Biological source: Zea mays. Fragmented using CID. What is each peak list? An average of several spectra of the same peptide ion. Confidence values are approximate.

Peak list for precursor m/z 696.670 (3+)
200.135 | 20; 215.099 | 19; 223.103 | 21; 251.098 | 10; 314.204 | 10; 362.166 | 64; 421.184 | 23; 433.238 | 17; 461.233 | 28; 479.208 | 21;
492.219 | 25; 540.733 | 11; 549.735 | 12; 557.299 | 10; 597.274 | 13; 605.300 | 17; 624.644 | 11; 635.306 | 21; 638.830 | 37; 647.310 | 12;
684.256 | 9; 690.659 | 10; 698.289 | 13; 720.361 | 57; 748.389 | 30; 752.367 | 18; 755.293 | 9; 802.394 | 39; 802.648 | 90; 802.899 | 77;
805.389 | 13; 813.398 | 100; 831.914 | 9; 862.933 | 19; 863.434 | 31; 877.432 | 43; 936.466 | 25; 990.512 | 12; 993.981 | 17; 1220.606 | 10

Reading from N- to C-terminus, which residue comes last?
That is phenylalanine (F).

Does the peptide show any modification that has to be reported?
Yes, report oxidation on M6.

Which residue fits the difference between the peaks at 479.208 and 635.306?
With a residue mass of 156.101, arginine (R) matches the gap of 156.098.

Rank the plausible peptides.
SYSQAM[Oxidation]ALETLEIRPDTF (prob. 0.99)

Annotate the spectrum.
223.103: a2, 251.098: b2, 479.208: y4, 635.306: y5, 684.256: b6, 690.659: precursor-H2O^3, 748.389: y6, 755.293: b7, 802.899: y14-H2O^2, 805.389: b14^2, 877.432: y7, 990.512: y8, 1220.606: y10

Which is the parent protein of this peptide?
Adenylate kinase, chloroplastic (ADK1, P43188), residues 95 to 112.

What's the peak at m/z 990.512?
The peak at m/z 990.512 belongs to y8, i.e. the last 8 residues (LEIRPDTF), charge 1+.